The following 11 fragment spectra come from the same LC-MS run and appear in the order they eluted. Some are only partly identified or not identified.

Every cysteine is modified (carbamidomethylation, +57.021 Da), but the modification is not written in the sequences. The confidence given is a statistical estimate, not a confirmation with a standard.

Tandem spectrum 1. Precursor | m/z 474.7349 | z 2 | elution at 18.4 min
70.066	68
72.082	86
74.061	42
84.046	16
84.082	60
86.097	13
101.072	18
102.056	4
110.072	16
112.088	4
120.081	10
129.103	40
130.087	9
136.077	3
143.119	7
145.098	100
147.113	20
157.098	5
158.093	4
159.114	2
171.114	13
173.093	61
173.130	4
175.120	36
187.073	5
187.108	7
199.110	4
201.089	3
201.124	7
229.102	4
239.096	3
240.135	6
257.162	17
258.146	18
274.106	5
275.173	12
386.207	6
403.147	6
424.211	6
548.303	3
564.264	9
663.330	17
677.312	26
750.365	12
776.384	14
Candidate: TAVSDAEQK
Match probability: 0.90
Mass error: -0.8 ppm | Intensity explained: 73% | Bonds covered: 5 of 8 | Order not fixed by the main ion series: S4-E7
Fragment ions:
m/z 72.082: imm V
m/z 74.061: a_1
m/z 84.046: imm E-H2O
m/z 84.082: imm K-NH3
m/z 101.072: imm Q
m/z 102.056: imm E
m/z 129.103: y_1-H2O
m/z 130.087: y_1-NH3
m/z 143.119: int(AV-CO)
m/z 145.098: a_2
m/z 147.113: y_1
m/z 159.114: int(VS-CO)
m/z 171.114: int(AV)
m/z 173.093: b_2
m/z 187.073: int(DA)
m/z 187.108: int(VS)
m/z 201.089: int(AE)
m/z 257.162: y_2-H2O
m/z 258.146: y_2-NH3
m/z 274.106: int(SDA)
m/z 275.173: y_2
m/z 386.207: y_3-H2O
m/z 403.147: int(SDAE)
m/z 424.211: y_8^2
m/z 677.312: y_6
m/z 776.384: y_7

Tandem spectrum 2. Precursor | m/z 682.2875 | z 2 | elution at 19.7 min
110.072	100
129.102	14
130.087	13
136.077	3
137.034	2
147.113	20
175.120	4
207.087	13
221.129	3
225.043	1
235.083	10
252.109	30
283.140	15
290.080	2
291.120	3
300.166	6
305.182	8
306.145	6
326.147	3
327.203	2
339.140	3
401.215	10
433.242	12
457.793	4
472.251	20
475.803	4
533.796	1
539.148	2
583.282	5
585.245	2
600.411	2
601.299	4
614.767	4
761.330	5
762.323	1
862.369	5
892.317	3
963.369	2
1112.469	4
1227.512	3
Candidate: unknown

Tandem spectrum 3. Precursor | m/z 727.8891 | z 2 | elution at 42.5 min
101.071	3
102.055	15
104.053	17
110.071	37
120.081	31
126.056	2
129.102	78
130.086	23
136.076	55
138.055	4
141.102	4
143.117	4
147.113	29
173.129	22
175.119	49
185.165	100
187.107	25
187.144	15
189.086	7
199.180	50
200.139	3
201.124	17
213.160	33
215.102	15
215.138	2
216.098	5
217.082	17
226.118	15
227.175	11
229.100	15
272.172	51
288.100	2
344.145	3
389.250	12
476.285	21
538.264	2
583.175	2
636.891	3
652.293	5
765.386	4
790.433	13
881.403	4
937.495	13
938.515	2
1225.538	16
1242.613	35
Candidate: IVSSMFNTVSNKK
Match probability: 0.99
Mass error: +2.6 ppm | Intensity explained: 43% | Bonds covered: 4 of 12 | Order not fixed by the main ion series: I1-V2, S3-V9, N11-K12
Fragment ions:
m/z 104.053: imm M
m/z 120.081: imm F
m/z 129.102: y_1-H2O
m/z 130.086: y_1-NH3
m/z 147.113: y_1
m/z 185.165: a_2
m/z 213.160: b_2
m/z 389.250: y_3
m/z 476.285: y_4
m/z 1242.613: y_11

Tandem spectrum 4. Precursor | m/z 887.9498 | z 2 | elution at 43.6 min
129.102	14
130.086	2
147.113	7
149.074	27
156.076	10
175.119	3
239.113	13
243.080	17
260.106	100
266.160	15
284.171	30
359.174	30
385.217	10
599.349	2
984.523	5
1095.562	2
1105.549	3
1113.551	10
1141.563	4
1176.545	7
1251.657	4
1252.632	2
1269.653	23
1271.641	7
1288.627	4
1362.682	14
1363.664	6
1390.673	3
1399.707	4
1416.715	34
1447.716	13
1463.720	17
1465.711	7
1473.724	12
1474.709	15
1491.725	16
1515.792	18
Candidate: MQVFGVENRDTLTHK
Match probability: 0.99
Mass error: +1.0 ppm | Intensity explained: 81% | Bonds covered: 8 of 14 | Order not fixed by the main ion series: M1-Q2, G5-E7, N8-D10, T11-L12
Fragment ions:
m/z 129.102: y_1-H2O
m/z 130.086: y_1-NH3
m/z 147.113: y_1
m/z 239.113: int(TH)
m/z 243.080: b_2-NH3
m/z 260.106: b_2
m/z 266.160: y_2-H2O
m/z 284.171: y_2
m/z 359.174: b_3
m/z 385.217: y_3
m/z 599.349: y_5
m/z 984.523: y_8
m/z 1095.562: y_9-H2O
m/z 1176.545: b_10
m/z 1252.632: y_11-NH3
m/z 1269.653: y_11
m/z 1362.682: a_12
m/z 1390.673: b_12
m/z 1399.707: y_12-NH3
m/z 1416.715: y_12
m/z 1463.720: a_13
m/z 1473.724: b_13-H2O
m/z 1474.709: b_13-NH3
m/z 1491.725: b_13
m/z 1515.792: y_13

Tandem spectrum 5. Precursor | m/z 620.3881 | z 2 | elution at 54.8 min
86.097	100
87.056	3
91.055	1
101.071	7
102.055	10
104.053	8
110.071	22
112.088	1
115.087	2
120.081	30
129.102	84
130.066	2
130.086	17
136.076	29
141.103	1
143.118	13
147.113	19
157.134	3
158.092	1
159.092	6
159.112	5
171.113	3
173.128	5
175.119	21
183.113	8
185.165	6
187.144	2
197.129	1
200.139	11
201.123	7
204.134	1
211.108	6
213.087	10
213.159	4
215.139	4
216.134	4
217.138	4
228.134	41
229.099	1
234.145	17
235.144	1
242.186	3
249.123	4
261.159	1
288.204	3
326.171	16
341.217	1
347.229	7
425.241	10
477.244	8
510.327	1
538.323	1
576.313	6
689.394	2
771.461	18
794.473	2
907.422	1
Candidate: LNLKPDIVLSK
Match probability: 0.90
Mass error: +1.5 ppm | Intensity explained: 66% | Bonds covered: 7 of 10 | Order not fixed by the main ion series: L1-N2, P5-I7
Fragment ions:
m/z 86.097: imm L/I
m/z 87.056: imm N
m/z 129.102: y_1-H2O
m/z 130.086: y_1-NH3
m/z 147.113: y_1
m/z 173.128: int(LS-CO)
m/z 183.113: int(LS-H2O)
m/z 185.165: int(IV-CO)
m/z 200.139: a_2
m/z 201.123: int(LS)
m/z 211.108: b_2-NH3
m/z 213.087: int(PD)
m/z 213.159: int(IV)
m/z 216.134: y_2-H2O
m/z 228.134: b_2
m/z 234.145: y_2
m/z 242.186: int(LK)
m/z 326.171: int(PDI)
m/z 341.217: b_3
m/z 347.229: y_3
m/z 425.241: int(PDIV)
m/z 538.323: int(PDIVL)
m/z 771.461: y_7
m/z 794.473: b_7

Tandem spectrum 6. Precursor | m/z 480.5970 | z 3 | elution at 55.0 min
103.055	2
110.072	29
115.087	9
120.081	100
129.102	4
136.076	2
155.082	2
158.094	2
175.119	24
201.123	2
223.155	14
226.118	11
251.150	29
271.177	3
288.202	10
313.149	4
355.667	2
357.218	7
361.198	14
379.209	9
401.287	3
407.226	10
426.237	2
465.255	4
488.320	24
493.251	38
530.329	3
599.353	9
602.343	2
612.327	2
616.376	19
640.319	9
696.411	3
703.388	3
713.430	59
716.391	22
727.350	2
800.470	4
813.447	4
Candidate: HLQNFSPQSLIR
Match probability: 0.99
Mass error: +0.7 ppm | Intensity explained: 88% | Bonds covered: 10 of 11 | Order not fixed by the main ion series: H1-L2
Fragment ions:
m/z 110.072: imm H
m/z 120.081: imm F
m/z 158.094: y_1-NH3
m/z 175.119: y_1
m/z 201.123: int(SL)
m/z 223.155: a_2
m/z 226.118: int(PQ)
m/z 251.150: b_2
m/z 271.177: y_2-NH3
m/z 288.202: y_2
m/z 313.149: int(SPQ)
m/z 355.667: b_6-NH3^2
m/z 357.218: y_6^2
m/z 361.198: b_3-H2O
m/z 379.209: b_3
m/z 401.287: y_3
m/z 426.237: int(PQSL)
m/z 465.255: a_4
m/z 488.320: y_4
m/z 493.251: b_4
m/z 599.353: y_5-NH3
m/z 612.327: a_5
m/z 616.376: y_5
m/z 640.319: b_5
m/z 696.411: y_6-NH3
m/z 713.430: y_6
m/z 727.350: b_6
m/z 800.470: y_7

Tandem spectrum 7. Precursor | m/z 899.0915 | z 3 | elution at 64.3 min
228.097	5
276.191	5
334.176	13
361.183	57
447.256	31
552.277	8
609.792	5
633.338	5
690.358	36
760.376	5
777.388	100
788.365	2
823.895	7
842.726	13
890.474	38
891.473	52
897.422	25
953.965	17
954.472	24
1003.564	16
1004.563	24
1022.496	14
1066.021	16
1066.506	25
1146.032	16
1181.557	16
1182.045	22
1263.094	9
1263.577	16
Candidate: AVYACSHLFWLEDRETIQDGER
Match probability: 0.99
Mass error: +1.1 ppm | Intensity explained: 37% | Bonds covered: 11 of 21 | Order not fixed by the main ion series: A1-V2, W10-E12, R14-D19, G20-R22
Fragment ions:
m/z 334.176: b_3
m/z 361.183: y_3
m/z 552.277: y_9^2
m/z 609.792: y_10^2
m/z 823.895: y_13^2
m/z 897.422: y_14^2
m/z 953.965: y_15^2
m/z 954.472: y_15^2 13C
m/z 1022.496: y_16^2
m/z 1066.021: y_17^2
m/z 1146.032: y_18^2
m/z 1181.557: y_19^2
m/z 1263.094: y_20^2

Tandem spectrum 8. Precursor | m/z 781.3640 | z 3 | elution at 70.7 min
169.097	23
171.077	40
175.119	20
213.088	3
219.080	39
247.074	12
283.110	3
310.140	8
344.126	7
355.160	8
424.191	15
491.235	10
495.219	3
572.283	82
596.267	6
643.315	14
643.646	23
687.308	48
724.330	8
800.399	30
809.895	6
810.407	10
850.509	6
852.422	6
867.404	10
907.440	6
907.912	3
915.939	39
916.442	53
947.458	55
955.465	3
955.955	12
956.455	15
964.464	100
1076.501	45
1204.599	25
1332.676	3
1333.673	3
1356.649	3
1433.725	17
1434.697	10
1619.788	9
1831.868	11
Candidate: DMPAPPDGQTQKEFIDSYFR
Match probability: 0.99
Mass error: +0.7 ppm | Intensity explained: 78% | Bonds covered: 15 of 19 | Order not fixed by the main ion series: D1-M2, G8-Q9, S17-F19
Fragment ions:
m/z 169.097: int(PA)
m/z 175.119: y_1
m/z 213.088: int(PD)
m/z 219.080: a_2
m/z 247.074: b_2
m/z 310.140: int(PPD)
m/z 344.126: b_3
m/z 495.219: int(PPDGQ)
m/z 572.283: y_4
m/z 596.267: int(PPDGQT)
m/z 687.308: y_5
m/z 800.399: y_6
m/z 809.895: y_13^2
m/z 867.404: y_14^2
m/z 915.939: y_15^2
m/z 916.442: y_15^2 13C
m/z 947.458: y_7
m/z 955.465: y_16-H2O^2
m/z 955.955: y_16-NH3^2
m/z 956.455: y_16-NH3^2 13C
m/z 964.464: y_16^2
m/z 1076.501: y_8
m/z 1204.599: y_9
m/z 1332.676: y_10
m/z 1333.673: y_10 13C
m/z 1433.725: y_11

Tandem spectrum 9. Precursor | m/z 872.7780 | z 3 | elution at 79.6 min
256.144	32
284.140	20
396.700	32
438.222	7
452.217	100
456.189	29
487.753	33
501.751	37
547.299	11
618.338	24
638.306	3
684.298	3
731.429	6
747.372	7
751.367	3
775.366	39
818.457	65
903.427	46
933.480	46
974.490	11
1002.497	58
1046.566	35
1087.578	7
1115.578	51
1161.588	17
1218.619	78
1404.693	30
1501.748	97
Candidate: LGLCHGHQVIPWGDLDSLAMLQR
Match probability: 0.99
Mass error: +0.8 ppm | Intensity explained: 91% | Bonds covered: 14 of 22 | Source protein: Vacuolar protein sorting-associated protein 29 (VPS29, Q9STT2) | Order not fixed by the main ion series: L1-G6, M20-R23
Fragment ions:
m/z 256.144: int(PW-CO)
m/z 284.140: int(PW)
m/z 452.217: b_8^2
m/z 456.189: int(PWGD)
m/z 501.751: b_9^2
m/z 547.299: y_4
m/z 618.338: y_5
m/z 638.306: b_6
m/z 684.298: int(PWGDLD)
m/z 731.429: y_6
m/z 747.372: a_7
m/z 751.367: y_13^2
m/z 775.366: b_7
m/z 818.457: y_7
m/z 903.427: b_8
m/z 933.480: y_8
m/z 1002.497: b_9
m/z 1046.566: y_9
m/z 1087.578: a_10
m/z 1115.578: b_10
m/z 1161.588: y_10
m/z 1218.619: y_11
m/z 1404.693: y_12
m/z 1501.748: y_13

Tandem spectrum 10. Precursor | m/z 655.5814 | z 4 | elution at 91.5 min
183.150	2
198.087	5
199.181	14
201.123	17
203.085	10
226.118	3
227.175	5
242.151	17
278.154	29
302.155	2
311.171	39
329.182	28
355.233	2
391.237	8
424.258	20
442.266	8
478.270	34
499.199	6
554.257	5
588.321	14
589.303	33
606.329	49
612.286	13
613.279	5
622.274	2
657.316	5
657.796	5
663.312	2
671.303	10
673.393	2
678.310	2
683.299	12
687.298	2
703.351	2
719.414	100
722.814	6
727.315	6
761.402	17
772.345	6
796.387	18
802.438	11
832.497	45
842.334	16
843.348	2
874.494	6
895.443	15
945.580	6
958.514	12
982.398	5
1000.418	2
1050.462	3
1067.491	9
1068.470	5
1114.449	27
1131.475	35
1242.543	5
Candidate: VM[Oxidation]DHLDDGTNKVMAMLIIQSIMK
Match probability: 0.99
Mass error: +0.9 ppm | Intensity explained: 72% | Bonds covered: 15 of 22 | Order not fixed by the main ion series: V1-H4, G8-N10, M13-A14, M22-K23
Fragment ions:
m/z 199.181: int(LI-CO)
m/z 201.123: int(SI)
m/z 203.085: int(MA)
m/z 227.175: int(LI)
m/z 242.151: int(IQ)
m/z 278.154: y_2
m/z 302.155: int(VMA)
m/z 311.171: int(IQS-H2O)
m/z 329.182: int(IQS)
m/z 355.233: int(IIQ)
m/z 391.237: y_3
m/z 442.266: int(IIQS)
m/z 478.270: y_4
m/z 499.199: b_4
m/z 588.321: y_5-H2O
m/z 589.303: y_5-NH3
m/z 606.329: y_5
m/z 612.286: b_5
m/z 663.312: b_6-CH4SO
m/z 671.303: b_12^2
m/z 719.414: y_6
m/z 727.315: b_6
m/z 772.345: b_14^2
m/z 832.497: y_7
m/z 842.334: b_7
m/z 945.580: y_8
m/z 982.398: b_9-H2O
m/z 1114.449: b_10
m/z 1242.543: b_11

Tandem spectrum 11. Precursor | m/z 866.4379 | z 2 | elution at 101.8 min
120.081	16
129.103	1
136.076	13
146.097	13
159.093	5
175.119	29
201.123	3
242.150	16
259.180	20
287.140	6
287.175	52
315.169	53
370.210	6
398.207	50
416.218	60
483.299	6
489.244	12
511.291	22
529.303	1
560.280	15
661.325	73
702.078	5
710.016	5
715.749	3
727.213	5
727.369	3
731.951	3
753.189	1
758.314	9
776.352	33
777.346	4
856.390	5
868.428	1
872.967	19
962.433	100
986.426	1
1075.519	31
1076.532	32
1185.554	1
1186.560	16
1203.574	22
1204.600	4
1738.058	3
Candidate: none found

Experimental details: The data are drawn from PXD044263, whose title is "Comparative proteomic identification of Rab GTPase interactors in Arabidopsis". The origin of the sample is Arabidopsis thaliana. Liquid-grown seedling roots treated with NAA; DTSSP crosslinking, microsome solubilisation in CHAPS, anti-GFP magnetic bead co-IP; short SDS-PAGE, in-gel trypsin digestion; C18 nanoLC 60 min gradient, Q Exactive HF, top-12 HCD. Conditions of this sample: strain: Col-0; material: roots; treatment: naphthyl acetic acid; dose: 5 µM; time: 3 days after treatment (17 days growth); medium: 0.3x Murashige and Skoog, 1% sucrose, liquid; extract: anti-GFP co-immunoprecipitation of crosslinked microsomes. Cleavage enzyme: trypsin.